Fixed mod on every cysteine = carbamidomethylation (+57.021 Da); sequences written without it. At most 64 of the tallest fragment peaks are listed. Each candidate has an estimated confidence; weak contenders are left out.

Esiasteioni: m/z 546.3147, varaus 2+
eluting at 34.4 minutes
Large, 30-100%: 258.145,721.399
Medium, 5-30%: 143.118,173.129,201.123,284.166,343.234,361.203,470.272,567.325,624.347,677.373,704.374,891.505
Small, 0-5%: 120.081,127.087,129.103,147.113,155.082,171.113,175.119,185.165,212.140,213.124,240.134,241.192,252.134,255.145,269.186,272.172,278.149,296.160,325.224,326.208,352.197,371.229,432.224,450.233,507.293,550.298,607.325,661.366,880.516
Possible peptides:
- SLGLPGPPTPR (firm)
Modifications: none | Formula: C49H82N14O14 | Theoretical neutral mass: 1090.6135 Da | Error: +1.2 ppm | Cleavages seen: 8 of 10 | Neutral mass: 1090.615 Da
Peak annotations: 721.399 = y7 | 258.145 = b3 | 201.123 = b2 | 173.129 = a2 | 284.166 = y5^2 | 624.347 = y6 | 891.505 = y9 | 361.203 = y7^2 | 567.325 = y5 | 470.272 = y4 | 343.234 = a4 | 704.374 = y7-NH3 | 143.118 = int LG-CO | 155.082 = int PG | 550.298 = y5-NH3 | 272.172 = y2 | 507.293 = b6-H2O | 450.233 = int PGPPT | 255.145 = y2-NH3 | 252.134 = int PGP | 240.134 = b3-H2O | 175.119 = y1 | 371.229 = b4 | 171.113 = int LG | 296.160 = int PPT | 127.087 = int PG-CO | 607.325 = y6-NH3 | 278.149 = int PPT-H2O | 352.197 = y7-H2O^2

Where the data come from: Conditions of this sample: run type: standard. Fragmentation type: HCD. Sample: chemically synthesised peptides.